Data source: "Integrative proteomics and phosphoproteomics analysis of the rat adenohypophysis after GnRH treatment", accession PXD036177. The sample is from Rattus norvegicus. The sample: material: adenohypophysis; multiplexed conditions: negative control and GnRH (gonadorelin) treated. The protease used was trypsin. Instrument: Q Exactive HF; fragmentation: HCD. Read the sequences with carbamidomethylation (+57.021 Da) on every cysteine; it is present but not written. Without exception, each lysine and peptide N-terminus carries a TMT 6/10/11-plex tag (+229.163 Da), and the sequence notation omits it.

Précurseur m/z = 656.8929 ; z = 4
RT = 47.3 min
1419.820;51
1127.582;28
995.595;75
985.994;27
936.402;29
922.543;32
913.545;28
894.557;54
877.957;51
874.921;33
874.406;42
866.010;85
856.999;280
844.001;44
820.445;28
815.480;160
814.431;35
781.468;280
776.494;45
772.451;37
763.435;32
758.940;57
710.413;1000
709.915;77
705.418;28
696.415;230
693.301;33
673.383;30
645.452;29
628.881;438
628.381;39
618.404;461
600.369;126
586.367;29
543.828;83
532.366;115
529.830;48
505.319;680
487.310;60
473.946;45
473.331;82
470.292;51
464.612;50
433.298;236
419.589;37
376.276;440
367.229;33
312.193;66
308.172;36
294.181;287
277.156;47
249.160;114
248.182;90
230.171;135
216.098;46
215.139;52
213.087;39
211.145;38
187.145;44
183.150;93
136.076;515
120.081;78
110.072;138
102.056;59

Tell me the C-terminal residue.
It is lysine (K).

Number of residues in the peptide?
Length: 16 residues.

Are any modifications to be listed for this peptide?
Nope.

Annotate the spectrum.
102.056 -> imm E | 110.072 -> imm H | 120.081 -> imm F | 136.076 -> imm Y | 183.150 -> PI-CO internal | 187.145 -> IT-CO internal | 211.145 -> PI internal | 215.139 -> IT internal | 216.098 -> SQ internal | 230.171 -> tag ion | 249.160 -> LY-CO internal | 277.156 -> LY internal | 294.181 -> PIT-H2O internal | 312.193 -> PIT internal | 376.276 -> y1 | 419.589 -> b7(3+) | 470.292 -> b4(2+) | 473.946 -> b8(3+) | 487.310 -> y2-H2O | 505.319 -> y2 | 543.828 -> b5(2+) | 600.369 -> b6(2+) | 618.404 -> y3 | 628.881 -> b7(2+) | 710.413 -> b8(2+) | 758.940 -> b9(2+) | 781.468 -> y4 | 815.480 -> b10(2+) | 856.999 -> b11-H2O(2+) | 866.010 -> b11(2+) | 894.557 -> y5 | 913.545 -> b12-H2O(2+) | 922.543 -> b12(2+) | 995.595 -> y6 | 1419.820 -> b8

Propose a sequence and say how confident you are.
{"KHSQFIGYPITLYLEK": "very strong, 99%"}

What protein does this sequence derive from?
Heat shock protein HSP 90-beta (Hsp90ab1, P34058), residues 204 to 219; it is shared, with other genes numbering 2.

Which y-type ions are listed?
y1, y2, y3, y4, y5 and y6.